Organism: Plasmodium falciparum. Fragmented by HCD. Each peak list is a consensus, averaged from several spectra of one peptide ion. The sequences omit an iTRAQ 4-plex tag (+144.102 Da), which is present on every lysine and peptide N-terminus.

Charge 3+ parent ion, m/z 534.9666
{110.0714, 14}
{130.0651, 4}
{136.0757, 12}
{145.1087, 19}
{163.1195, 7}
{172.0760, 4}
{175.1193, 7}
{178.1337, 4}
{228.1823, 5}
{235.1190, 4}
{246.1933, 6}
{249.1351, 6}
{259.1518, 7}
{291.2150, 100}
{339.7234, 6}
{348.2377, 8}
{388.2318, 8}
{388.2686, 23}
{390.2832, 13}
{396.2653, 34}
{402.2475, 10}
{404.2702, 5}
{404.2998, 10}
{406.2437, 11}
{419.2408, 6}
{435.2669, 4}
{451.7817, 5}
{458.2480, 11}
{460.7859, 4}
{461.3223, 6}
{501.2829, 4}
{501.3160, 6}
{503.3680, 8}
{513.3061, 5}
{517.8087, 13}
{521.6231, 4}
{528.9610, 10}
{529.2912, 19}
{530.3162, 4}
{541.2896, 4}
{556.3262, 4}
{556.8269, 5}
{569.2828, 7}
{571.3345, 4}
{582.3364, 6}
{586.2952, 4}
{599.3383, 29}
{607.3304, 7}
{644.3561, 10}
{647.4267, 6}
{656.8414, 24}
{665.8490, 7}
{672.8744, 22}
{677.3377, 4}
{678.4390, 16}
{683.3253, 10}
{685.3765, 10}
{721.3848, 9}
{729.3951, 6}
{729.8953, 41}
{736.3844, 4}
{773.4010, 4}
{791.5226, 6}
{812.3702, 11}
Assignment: NFYNEIKDK
ID confidence: 0.99
Modified residues: only the fixed ones | Formula: C65[13C]9H115N16[15N]3O20 | Monoisotopic mass: 1601.8779 Da | Intensity explained: 51% | Cleavages seen: 7 of 8 | From protein: Uncharacterized protein PF3D7_1120000 (PF11_0207, Q8IIG7) | Protein's organism: Plasmodium falciparum | Order not fixed by the main ion series: F2-Y3
Peak identities:
{110.0714, 14} "?"
{130.0651, 4} "?"
{136.0757, 12} "immonium Y"
{145.1087, 19} "tag ion"
{163.1195, 7} "?"
{172.0760, 4} "?"
{175.1193, 7} "?"
{178.1337, 4} "?"
{228.1823, 5} "?"
{235.1190, 4} "?"
{246.1933, 6} "?"
{249.1351, 6} "?"
{259.1518, 7} "b1"
{291.2150, 100} "y1"
{339.7234, 6} "y3 2+"
{348.2377, 8} "?"
{388.2318, 8} "y2-H2O"
{388.2686, 23} "?"
{390.2832, 13} "?"
{396.2653, 34} "y4 2+"
{402.2475, 10} "?"
{404.2702, 5} "?"
{404.2998, 10} "?"
{406.2437, 11} "y2"
{419.2408, 6} "?"
{435.2669, 4} "?"
{451.7817, 5} "y5-H2O 2+"
{458.2480, 11} "?"
{460.7859, 4} "y5 2+"
{461.3223, 6} "?"
{501.2829, 4} "?"
{501.3160, 6} "int(IKD)"
{503.3680, 8} "?"
{513.3061, 5} "?"
{517.8087, 13} "y6 2+"
{521.6231, 4} "?"
{528.9610, 10} "parent-H2O 3+"
{529.2912, 19} "parent-NH3 3+"
{530.3162, 4} "?"
{541.2896, 4} "a3"
{556.3262, 4} "?"
{556.8269, 5} "?"
{569.2828, 7} "b3"
{571.3345, 4} "?"
{582.3364, 6} "?"
{586.2952, 4} "?"
{599.3383, 29} "?"
{607.3304, 7} "?"
{644.3561, 10} "?"
{647.4267, 6} "?"
{656.8414, 24} "b8 2+"
{665.8490, 7} "?"
{672.8744, 22} "y8 2+"
{677.3377, 4} "?"
{678.4390, 16} "y3"
{683.3253, 10} "b4"
{685.3765, 10} "?"
{721.3848, 9} "?"
{729.3951, 6} "?"
{729.8953, 41} "?"
{736.3844, 4} "?"
{773.4010, 4} "?"
{791.5226, 6} "y4"
{812.3702, 11} "b5"